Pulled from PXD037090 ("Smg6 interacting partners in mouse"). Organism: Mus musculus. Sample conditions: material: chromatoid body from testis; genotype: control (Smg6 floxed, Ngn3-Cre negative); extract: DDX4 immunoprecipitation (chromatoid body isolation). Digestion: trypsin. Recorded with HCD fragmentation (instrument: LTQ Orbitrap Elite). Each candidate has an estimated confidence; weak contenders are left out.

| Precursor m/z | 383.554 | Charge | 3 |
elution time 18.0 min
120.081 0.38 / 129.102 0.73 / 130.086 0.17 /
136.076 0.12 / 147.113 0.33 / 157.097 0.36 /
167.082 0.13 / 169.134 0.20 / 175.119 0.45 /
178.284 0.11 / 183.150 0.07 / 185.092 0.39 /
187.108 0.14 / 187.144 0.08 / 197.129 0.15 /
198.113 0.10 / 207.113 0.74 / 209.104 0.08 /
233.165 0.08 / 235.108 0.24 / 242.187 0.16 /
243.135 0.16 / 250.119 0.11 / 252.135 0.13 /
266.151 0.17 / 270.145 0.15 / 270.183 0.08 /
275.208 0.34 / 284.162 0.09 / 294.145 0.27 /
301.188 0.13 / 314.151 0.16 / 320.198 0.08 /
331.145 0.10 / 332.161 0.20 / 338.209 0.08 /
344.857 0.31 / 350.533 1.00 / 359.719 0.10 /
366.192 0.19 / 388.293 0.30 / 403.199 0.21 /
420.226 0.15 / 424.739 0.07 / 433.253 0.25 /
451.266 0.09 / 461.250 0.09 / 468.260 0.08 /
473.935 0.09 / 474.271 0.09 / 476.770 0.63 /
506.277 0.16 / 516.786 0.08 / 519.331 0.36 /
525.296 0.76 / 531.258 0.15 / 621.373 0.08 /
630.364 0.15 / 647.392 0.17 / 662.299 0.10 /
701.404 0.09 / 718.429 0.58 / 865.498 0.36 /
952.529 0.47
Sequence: VPSFAQMLKK, confident, 99%
PTMs: none | Molecular formula: C53H89N13O13S | Calculated mass: 1147.6424 Da | Cleavages seen: 9 of 9 | Precursor neutral mass: 1147.640 Da
Fragment assignments: 147.113 [y1 +K], 275.208 [y2 +K], 388.293 [y3 +L], 519.331 [y4 +M], 647.392 [y5 +Q], 718.429 [y6 +A], 359.719 [y6 2+], 865.498 [y7 +F], 433.253 [y7 2+], 952.529 [y8 +S], 476.770 [y8 2+], 525.296 [y9 2+ +P], 350.533 [y9 3+], 197.129 [b2 +VP], 284.162 [b3 +S], 129.102 [y1-H2O], 130.086 [y1-NH3], 630.364 [y5-NH3], 701.404 [y6-NH3], 424.739 [y7-NH3 2+], 468.260 [y8-NH3 2+], 516.786 [y9-NH3 2+], 266.151 [b3-H2O], 169.134 [a2], 157.097 [int(PS-CO)], 167.082 [int(PS-H2O)], 185.092 [int(PS)], 207.113 [int(SF-CO)], 235.108 [int(SF)], 242.187 [int(LK)], 314.151 [int(PSF-H2O)], 331.145 [int(AQM)], 332.161 [int(PSF)], 403.199 [int(PSFA)], 531.258 [int(PSFAQ)], 662.299 [int(PSFAQM)], 120.081 [immonium F]